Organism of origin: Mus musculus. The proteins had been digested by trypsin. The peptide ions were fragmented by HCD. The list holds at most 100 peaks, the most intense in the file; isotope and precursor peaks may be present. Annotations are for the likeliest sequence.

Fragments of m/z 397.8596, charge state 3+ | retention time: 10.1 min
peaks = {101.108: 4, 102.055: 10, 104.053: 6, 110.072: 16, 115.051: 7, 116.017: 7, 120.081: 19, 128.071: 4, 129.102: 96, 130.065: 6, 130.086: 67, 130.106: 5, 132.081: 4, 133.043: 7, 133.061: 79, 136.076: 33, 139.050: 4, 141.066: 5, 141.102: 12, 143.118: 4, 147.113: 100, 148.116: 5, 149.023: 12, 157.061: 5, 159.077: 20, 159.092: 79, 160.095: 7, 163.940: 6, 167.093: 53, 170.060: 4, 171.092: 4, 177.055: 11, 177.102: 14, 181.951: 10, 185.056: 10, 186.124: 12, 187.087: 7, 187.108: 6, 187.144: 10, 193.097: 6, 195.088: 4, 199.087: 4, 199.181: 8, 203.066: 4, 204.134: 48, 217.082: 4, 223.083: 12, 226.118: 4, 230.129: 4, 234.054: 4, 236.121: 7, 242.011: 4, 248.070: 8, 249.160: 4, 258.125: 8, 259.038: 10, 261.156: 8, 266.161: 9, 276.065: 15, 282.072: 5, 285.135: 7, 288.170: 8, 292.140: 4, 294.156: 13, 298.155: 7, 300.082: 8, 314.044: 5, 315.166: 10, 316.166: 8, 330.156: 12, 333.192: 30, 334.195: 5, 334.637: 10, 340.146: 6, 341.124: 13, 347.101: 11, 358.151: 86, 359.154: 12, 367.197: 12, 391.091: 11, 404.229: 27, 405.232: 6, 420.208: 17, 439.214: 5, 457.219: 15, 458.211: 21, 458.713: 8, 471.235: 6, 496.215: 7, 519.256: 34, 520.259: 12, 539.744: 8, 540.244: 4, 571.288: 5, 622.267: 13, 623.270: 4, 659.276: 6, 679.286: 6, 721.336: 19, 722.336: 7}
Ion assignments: 147.113 [y1], 204.134 [y2], 167.093 [y3^2], 420.208 [y4], 622.267 [y6], 721.336 [y7], 458.211 [y8^2], 539.744 [y9^2], 471.235 [b3], 236.121 [b3^2], 129.102 [y1-H2O], 130.086 [y1-NH3], 186.124 [y2-H2O], 187.108 [y2-NH3], 315.166 [y3-H2O], 249.160 [a2], 457.219 [int YH(cam)V], 496.215 [int H(cam)VSD], 101.108 [immonium K], 102.055 [immonium E], 110.072 [immonium H], 136.076 [immonium Y], 130.106 [y1-H2O M+1], 148.116 [y1 M+1], 458.713 [y8^2 M+1], 540.244 [y9^2 M+1], 623.270 [y6 M+1], 722.336 [y7 M+1]
Possible identities:
#1 LYH(cam)VSDSEGK: very likely
Precursor error: +0.2 ppm
Intensity explained: 41%
Bonds covered: 8 of 9
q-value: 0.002
Protein's organism: Mus musculus
Precursor neutral mass: 1190.557 Da
Order not shown by the fragments: S5-D6